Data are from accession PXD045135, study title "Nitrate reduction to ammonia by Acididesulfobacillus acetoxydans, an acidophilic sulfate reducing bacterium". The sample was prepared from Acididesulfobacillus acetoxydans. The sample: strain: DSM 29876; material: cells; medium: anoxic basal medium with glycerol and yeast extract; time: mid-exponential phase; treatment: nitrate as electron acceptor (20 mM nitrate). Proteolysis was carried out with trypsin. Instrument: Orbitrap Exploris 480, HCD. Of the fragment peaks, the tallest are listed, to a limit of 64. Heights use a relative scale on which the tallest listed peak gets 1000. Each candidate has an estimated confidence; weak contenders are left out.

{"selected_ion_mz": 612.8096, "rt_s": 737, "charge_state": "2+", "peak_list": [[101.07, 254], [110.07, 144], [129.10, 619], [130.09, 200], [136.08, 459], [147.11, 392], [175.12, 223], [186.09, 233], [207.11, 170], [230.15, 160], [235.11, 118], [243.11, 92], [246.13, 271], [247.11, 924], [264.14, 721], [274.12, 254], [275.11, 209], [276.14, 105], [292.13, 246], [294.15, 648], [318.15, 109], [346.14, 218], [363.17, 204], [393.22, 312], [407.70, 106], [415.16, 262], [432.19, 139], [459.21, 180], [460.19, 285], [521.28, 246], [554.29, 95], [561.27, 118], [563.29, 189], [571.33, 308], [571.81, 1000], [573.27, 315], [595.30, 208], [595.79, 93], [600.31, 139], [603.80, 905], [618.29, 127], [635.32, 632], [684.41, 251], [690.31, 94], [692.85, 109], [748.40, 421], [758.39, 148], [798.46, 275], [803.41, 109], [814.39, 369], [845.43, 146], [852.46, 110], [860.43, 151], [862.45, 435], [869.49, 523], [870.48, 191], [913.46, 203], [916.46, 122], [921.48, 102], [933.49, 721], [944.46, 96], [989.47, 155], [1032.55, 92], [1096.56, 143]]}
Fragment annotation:
ion	m/z
y1 +K	147.11
y2 +M[Oxidation]	294.15
y3 +V	393.22
y4 +Q	521.28
y5 +N	635.32
y6 +L	748.40
y7 +N	862.45
y8 +A	933.49
y9 +Y	1096.56
b2 +QY	292.13
b3 +A	363.17
y1-H2O	129.10
y1-NH3	130.09
y2-CH4SO	230.15
y2-H2O	276.14
y5-CH4SO	571.33
y5-NH3	618.29
y6-CH4SO	684.41
y7-NH3	845.43
y8-CH4SO	869.49
y8-NH3	916.46
y9-CH4SO	1032.55
b2-H2O	274.12
b2-NH3	275.11
b3-NH3	346.14
b4-H2O	459.21
b4-NH3	460.19
b5-NH3	573.27
b7-H2O	814.39
b8-H2O	913.46
a1	101.07
a2	264.14
precursor-H2O^2+	603.80
AN internal	186.09
YA-CO internal	207.11
YA internal	235.11
NQ internal	243.11
Y immonium	136.08
Top candidate: QYANLNQVM[Oxidation]K - secure
PTMs: oxidation on M9 | Precursor error: +6.4 ppm | Share of listed intensity explained: 68% | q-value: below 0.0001 | Taxon: Acididesulfobacillus acetoxydans | Residues the ladder does not order: none